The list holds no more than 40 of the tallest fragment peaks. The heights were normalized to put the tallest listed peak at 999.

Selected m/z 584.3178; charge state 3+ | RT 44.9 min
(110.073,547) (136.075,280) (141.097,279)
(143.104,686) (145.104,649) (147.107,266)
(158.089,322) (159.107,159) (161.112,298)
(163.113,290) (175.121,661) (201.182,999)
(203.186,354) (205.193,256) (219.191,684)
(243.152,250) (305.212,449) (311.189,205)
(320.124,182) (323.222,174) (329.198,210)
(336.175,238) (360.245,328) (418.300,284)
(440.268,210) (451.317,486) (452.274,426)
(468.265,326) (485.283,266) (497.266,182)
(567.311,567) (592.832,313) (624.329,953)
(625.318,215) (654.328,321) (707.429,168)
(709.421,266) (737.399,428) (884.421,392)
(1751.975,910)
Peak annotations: y(1) (175.121), y(4)^2 (243.152), y(11)^2 (592.832), b(1) (452.274), b(2) (567.311), b(3) (624.329), b(4) (737.399), y(1)-NH3 (158.089), y(4)-NH3 (468.265), y(6)-NH3 (654.328), y(8)-NH3 (884.421), a(4) (709.421), tag ion (305.212)
Proposed sequence: [iTRAQ8plex]-FDGILTEGEGPRR
Match probability: 0.99
Also possible: none close
PTMs: an iTRAQ 8-plex tag on the N-terminus; Precursor mass error: -0.0 ppm; Share of listed intensity explained: 37%; Cleavages seen: 6 of 12; Protein match: ERO1-like protein alpha (ERO1A, Q96HE7); Protein's organism: Homo sapiens; Observed mass: 1749.932 Da; Residues the ladder does not order: L5-E9, G10-R12

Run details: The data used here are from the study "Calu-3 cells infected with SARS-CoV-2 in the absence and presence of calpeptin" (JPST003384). The sample originates from Homo sapiens. Digestion of the proteins employed trypsin. The instrument in this experiment was TripleTOF 5600.